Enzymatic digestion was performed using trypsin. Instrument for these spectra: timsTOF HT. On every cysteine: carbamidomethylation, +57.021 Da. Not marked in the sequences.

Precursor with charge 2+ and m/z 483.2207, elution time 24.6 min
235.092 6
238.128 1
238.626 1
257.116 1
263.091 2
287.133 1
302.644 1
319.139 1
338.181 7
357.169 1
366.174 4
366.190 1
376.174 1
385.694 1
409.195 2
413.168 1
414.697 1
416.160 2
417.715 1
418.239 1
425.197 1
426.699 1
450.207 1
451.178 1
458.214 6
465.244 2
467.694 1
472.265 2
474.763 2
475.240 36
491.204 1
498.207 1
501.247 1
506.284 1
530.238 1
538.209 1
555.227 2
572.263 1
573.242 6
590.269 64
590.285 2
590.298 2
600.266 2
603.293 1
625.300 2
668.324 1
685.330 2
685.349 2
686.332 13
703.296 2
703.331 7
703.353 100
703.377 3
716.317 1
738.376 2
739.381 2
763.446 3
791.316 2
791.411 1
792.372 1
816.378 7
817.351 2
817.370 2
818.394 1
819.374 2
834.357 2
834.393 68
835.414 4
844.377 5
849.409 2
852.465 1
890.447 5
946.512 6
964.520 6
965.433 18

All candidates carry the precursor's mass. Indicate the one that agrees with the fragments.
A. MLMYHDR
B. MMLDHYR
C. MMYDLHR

MMLDHYR, option B.

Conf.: firm
Marked peaks: a2+ at 235.092; b2+ at 263.091; y2+ at 338.181; b3+ at 376.174; y6-NH3++ at 409.195; int DHY at 416.160; y3-NH3+ at 458.214; y3+ at 475.240; b4+ at 491.204; y4-H2O+ at 572.263; y4-NH3+ at 573.242; y4+ at 590.269; y5-H2O+ at 685.349; y5-NH3+ at 686.332; y5+ at 703.353; b6+ at 791.316; y6-H2O+ at 816.378; y6-NH3+ at 817.370; y6+ at 834.393; precursor+ at 965.433